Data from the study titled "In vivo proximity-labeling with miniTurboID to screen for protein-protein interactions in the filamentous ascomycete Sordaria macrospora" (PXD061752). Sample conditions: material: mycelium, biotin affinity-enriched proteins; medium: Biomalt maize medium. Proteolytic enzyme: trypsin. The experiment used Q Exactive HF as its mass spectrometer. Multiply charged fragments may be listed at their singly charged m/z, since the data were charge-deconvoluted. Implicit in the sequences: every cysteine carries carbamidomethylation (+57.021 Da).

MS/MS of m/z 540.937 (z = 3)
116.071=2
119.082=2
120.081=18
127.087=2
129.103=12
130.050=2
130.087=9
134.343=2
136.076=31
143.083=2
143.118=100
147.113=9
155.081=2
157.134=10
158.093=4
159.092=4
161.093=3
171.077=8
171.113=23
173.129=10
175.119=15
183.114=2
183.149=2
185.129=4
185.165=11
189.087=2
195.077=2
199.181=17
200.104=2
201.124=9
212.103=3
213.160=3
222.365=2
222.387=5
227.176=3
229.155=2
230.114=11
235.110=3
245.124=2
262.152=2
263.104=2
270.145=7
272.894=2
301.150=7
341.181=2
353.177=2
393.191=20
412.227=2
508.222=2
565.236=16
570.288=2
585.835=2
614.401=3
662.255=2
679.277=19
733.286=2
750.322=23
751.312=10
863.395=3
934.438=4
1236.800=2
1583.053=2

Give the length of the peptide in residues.
Residue count: 16.

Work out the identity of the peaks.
[(143.12, "a2"), (157.13, "internal AI-28"), (158.09, "y1-17"), (161.09, "internal ST-28"), (171.08, "internal ST-18"), (171.11, "b2"), (173.13, "internal IS-28"), (175.12, "y1"), (183.11, "internal IS-18"), (185.13, "internal AI"), (189.09, "internal ST"), (200.10, "internal QA"), (201.12, "internal IS"), (212.10, "internal TQ-18"), (230.11, "internal TQ"), (245.12, "y2-17"), (262.15, "y2"), (301.15, "internal TQA"), (341.18, "b4-18"), (393.19, "y3"), (508.22, "y4"), (565.24, "y5"), (662.26, "y6-17"), (679.28, "y6"), (733.29, "y7-17"), (750.32, "y7"), (863.40, "y8"), (934.44, "y9")]

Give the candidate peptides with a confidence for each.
{"GISTVTQAIANGDMSR": "very high"}

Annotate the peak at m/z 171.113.
m/z 171.113 is due to b2, that is, the first 2 residues (GI), charge 1+.

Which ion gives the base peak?
Ion: a2. m/z: 143.118. Corresponds to the first 2 residues (GI), charge 1+, minus CO.

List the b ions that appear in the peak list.
b2.

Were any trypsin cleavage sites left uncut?
No, none.